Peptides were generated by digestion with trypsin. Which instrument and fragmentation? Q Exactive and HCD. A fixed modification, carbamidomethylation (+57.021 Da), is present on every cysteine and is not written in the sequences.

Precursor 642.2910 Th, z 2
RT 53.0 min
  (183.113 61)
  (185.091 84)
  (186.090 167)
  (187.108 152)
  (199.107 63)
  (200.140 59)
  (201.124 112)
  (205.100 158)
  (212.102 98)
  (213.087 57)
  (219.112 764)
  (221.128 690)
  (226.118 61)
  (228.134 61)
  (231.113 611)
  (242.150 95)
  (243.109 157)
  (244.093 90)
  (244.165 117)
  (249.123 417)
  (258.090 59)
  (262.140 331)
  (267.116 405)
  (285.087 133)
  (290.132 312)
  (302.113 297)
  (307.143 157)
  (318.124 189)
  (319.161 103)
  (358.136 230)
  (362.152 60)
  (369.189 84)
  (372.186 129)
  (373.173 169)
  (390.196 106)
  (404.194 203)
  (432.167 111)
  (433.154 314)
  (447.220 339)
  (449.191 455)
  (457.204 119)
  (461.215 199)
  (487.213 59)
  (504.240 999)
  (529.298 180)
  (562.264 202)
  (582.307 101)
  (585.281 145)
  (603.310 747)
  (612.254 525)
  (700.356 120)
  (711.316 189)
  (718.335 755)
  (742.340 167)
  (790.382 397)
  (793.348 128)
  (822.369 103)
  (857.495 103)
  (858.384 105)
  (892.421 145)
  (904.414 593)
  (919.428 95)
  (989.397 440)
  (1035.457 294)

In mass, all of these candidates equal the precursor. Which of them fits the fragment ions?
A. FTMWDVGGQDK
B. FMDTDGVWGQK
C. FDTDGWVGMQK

A
Looking at matched b and y ions, we get 9 for A, 0 for B and 0 for C.

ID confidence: confident
Identified fragments: 262.14 y2, 390.20 y3, 447.22 y4, 504.24 y5, 603.31 y6, 718.34 y7, 904.41 y8, 1035.46 y9, 249.12 b2, 372.19 y3-18, 373.17 y3-17, 487.21 y5-17, 231.11 b2-18, 362.15 b3-18, 221.13 a2, 243.11 int. GGQ, 244.09 int. QD, 290.13 int. MW-28, 302.11 int. WD, 318.12 int. MW, 358.14 int. GGQD, 433.15 int. MWD